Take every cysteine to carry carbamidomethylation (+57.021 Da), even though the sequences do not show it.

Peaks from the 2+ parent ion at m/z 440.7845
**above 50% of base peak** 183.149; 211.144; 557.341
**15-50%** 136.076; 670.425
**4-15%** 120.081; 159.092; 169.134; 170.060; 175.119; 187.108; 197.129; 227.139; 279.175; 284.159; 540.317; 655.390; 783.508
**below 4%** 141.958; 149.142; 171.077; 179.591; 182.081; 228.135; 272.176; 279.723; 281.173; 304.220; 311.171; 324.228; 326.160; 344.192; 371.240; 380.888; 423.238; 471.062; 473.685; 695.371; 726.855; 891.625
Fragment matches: 169.13 internal PV-CO, 175.12 y1, 183.15 a2, 187.11 internal VS, 197.13 internal PV, 211.14 b2, 279.18 y5++, 284.16 internal PVS, 324.23 b3, 344.19 y3-NH3, 540.32 y5-NH3, 557.34 y5, 670.43 y6, 783.51 y7
Peptide call: PLLPVSVR (confidence 60%)
Neutral mass: 879.554 Da

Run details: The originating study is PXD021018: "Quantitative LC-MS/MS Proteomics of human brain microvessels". Sample: Homo sapiens. Conditions of this sample: material: brain microvessels; extract: tryptic peptides (FASP). enzyme=trypsin. MS2 spectra: HCD, acquired on Q Exactive HF.